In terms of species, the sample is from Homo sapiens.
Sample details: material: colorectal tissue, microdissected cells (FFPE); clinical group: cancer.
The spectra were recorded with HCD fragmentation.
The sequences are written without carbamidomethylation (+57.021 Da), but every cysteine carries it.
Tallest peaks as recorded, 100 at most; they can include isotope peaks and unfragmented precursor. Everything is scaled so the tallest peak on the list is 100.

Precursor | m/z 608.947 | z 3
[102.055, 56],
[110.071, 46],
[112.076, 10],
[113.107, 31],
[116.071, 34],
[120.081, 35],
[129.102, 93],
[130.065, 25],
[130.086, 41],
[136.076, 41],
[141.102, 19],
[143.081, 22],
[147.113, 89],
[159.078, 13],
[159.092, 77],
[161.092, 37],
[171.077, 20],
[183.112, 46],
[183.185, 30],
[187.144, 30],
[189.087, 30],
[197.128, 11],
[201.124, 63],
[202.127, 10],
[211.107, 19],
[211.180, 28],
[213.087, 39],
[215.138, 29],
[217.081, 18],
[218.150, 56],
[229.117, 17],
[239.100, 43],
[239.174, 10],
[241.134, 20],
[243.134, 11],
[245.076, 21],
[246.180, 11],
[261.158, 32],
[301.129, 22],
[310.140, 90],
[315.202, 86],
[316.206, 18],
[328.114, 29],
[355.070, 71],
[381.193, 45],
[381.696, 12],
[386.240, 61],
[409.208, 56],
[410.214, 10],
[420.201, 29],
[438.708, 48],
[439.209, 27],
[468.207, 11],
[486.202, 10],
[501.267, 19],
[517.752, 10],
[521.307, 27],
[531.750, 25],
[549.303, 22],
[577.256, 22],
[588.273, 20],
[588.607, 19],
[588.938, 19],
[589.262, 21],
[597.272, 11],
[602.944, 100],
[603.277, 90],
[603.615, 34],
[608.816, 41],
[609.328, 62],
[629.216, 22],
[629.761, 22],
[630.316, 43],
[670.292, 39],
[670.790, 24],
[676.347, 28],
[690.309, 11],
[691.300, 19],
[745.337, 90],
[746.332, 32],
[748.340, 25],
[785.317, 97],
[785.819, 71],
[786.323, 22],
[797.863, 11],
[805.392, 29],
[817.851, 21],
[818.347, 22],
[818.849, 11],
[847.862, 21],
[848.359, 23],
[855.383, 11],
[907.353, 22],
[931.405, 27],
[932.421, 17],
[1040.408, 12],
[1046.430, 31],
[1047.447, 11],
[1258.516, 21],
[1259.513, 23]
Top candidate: [Acetyl]-PEAVKPDDWDEDAPAK
Probability correct: 98%
Modified residues: acetylation on the N-terminus | Formula: C80H117N19O30 | Calculated mass: 1823.8214 Da | Cleavages seen: 7 of 15 | Protein match: Calnexin (CANX, P27824) | Neutral mass: 1823.819 Da
Annotation: precursor-H2O 3+ 602.944; y1-H2O 129.102; precursor-H2O 3+ M+1 603.277; y7 745.337; y1 147.113; y3 315.202; immonium W 159.092; y2-NH3 201.124; y4 386.240; immonium E 102.055; y2 218.150; b8-H2O 2+ 438.708; b7-H2O 2+ 381.193; y1-NH3 130.086; precursor-H2O 3+ M+2 603.615; int(PDD) 328.114; b8-H2O 2+ M+1 439.209; b9-H2O 2+ 531.750; y11 M+1 1259.513; int(PDDWD) 629.216; b5-H2O 549.303; y11 2+ 629.761; b10-H2O 2+ 589.262; y11 1258.516; y5 501.267; y3 M+1 316.206; b7-H2O 2+ M+1 381.696; y2-NH3 M+1 202.127; a1 112.076